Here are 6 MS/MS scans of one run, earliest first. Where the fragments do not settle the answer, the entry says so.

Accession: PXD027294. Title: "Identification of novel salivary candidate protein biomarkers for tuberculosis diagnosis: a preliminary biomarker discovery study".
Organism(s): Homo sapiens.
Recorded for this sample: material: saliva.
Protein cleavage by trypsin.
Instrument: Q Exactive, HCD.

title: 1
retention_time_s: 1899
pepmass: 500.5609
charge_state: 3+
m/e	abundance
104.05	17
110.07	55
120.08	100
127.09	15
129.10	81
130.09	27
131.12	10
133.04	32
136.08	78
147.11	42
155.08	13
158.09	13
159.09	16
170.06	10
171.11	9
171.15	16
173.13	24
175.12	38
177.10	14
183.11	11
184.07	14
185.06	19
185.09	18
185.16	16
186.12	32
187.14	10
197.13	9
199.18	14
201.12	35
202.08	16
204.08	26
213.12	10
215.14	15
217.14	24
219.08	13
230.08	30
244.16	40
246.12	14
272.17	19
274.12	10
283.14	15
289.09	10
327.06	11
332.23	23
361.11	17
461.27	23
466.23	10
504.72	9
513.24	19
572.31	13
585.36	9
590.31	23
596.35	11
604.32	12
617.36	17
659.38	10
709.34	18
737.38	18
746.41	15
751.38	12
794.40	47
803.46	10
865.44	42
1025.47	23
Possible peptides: {"NDMLC[+57.0215]AGFEEGKK as its M+1 isotope": "confident"}
Interpreted peaks: imm(M) = 104.05 | imm(F) = 120.08 | y1-H2O = 129.10 | y1-NH3 = 130.09 | imm(C(cam)) = 133.04 | y1 = 147.11 | a2 = 202.08 | b2 = 230.08 | internal C[+57.0215]AG = 289.09 | y3 = 332.23 | b3 = 361.11 | y4 = 461.27 | y9-NH3²⁺ = 504.72 | y9²⁺ = 513.24 | y5 = 590.31 | y6 = 737.38 | y7 = 794.40 | y8 = 865.44 | y9 = 1025.47

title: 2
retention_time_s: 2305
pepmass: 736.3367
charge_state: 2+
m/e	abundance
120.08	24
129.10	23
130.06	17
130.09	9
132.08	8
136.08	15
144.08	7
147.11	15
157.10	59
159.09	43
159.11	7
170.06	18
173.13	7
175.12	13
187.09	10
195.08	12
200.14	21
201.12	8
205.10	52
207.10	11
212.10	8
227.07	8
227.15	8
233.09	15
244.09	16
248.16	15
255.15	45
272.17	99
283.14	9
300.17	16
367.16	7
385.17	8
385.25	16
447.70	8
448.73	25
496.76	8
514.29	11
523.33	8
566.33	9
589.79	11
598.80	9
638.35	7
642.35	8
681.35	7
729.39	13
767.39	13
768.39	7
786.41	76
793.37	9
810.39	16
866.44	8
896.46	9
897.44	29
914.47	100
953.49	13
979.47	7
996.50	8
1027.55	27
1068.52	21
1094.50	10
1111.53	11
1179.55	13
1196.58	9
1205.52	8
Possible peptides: unassigned

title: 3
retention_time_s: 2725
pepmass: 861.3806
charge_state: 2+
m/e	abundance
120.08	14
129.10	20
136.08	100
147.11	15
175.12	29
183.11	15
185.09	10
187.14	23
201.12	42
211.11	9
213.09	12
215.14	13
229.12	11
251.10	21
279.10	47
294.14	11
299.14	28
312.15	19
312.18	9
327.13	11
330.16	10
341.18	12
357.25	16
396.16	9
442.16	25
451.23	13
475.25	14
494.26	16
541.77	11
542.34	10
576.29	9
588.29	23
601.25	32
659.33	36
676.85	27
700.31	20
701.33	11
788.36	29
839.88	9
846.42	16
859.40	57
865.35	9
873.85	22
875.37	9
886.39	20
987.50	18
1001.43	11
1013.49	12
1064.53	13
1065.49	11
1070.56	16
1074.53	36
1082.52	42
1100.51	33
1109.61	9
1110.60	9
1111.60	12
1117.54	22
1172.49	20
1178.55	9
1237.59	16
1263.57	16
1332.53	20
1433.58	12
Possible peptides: no reliable match

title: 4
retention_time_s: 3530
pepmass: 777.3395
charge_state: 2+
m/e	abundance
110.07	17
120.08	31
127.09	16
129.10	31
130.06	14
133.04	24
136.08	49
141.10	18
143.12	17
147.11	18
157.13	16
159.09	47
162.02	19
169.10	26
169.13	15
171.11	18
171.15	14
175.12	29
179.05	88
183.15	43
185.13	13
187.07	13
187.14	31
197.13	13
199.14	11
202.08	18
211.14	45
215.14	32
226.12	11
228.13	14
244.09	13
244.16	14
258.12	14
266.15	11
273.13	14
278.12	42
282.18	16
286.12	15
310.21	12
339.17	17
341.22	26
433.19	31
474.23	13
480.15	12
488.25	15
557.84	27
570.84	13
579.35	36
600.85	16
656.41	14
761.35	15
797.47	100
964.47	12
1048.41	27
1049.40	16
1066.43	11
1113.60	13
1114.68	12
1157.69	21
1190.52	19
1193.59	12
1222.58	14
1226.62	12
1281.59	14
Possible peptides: {"QAGVC[+57.0215]FGDSGSPLVC[+57.0215]": "possible"}
Interpreted peaks: imm(F) = 120.08 | imm(C(cam)) = 133.04 | y1 = 179.05 | y2 = 278.12 | b4-NH3 = 339.17 | y4 = 488.25 | b11-H2O = 1048.41 | b11-NH3 = 1049.40 | b11 = 1066.43

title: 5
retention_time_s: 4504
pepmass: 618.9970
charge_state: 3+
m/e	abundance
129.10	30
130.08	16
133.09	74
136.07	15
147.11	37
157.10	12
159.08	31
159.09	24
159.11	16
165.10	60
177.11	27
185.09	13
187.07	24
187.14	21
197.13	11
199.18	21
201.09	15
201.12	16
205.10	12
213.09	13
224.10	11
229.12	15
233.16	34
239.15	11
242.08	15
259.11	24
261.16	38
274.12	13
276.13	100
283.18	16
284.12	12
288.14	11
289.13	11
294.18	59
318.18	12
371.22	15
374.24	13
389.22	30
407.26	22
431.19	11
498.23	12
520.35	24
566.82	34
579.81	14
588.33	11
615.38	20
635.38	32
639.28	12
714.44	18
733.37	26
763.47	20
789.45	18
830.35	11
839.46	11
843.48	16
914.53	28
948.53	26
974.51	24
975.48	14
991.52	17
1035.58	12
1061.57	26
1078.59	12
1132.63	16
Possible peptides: unidentified

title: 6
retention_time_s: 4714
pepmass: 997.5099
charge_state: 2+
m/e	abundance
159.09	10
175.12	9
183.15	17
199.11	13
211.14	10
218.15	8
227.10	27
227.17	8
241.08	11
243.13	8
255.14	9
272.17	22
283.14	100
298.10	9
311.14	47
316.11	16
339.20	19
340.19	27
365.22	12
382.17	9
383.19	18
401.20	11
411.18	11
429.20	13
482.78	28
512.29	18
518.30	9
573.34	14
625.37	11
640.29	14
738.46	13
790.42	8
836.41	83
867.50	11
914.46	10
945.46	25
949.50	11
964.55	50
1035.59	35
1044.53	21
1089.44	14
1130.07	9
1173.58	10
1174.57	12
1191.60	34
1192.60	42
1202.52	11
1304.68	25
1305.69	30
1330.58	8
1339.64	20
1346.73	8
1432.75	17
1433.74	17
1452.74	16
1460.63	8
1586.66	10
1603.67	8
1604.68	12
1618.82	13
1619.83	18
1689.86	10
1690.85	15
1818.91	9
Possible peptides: {"EEGLILFDQIPVSS[+27.9949]GFSK": "unlikely", "EEGLILFDQIPVS[+27.9949]SGFSK": "unlikely", "EEGLILFDQIPVSSGFS[+27.9949]K": "unlikely"}
The fragments leave the site open.
Interpreted peaks under the best match: b2-H2O = 241.08 | b3-H2O = 298.10 | b3 = 316.11 | internal QIP = 339.20 | a4 = 401.20 | b4-H2O = 411.18 | b4 = 429.20 | y6 = 640.29 | y8 = 836.41 | y9 = 949.50 | y11-H2O = 1174.57 | y11 = 1192.60 | y12 = 1339.64 | y13 = 1452.74